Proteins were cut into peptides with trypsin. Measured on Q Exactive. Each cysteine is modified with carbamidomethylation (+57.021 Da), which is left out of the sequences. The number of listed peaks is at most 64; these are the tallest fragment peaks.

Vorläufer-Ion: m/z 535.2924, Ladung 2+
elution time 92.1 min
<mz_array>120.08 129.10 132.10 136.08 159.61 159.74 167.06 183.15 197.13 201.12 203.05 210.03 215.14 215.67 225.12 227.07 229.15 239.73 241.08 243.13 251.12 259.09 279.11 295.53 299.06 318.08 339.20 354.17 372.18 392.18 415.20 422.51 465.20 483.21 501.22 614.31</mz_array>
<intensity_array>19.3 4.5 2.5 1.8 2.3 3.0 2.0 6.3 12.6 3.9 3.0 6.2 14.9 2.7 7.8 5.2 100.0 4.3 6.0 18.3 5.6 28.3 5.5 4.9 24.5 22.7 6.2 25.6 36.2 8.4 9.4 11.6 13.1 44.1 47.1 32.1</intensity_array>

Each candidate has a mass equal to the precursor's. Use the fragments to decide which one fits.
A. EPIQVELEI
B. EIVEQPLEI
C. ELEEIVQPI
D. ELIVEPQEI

C
b and y ions matched to peaks: 1 for A, 2 for B, 6 for C and 2 for D.

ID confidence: 99%
Fragment assignments: y1 (132.10), a2 (215.14), b2-H2O (225.12), y2 (229.15), internal EE-H2O (241.08), b2 (243.13), internal EE (259.09), y3-H2O (339.20), b3-H2O (354.17), b3 (372.18), b4-H2O (483.21), b4 (501.22), b5 (614.31)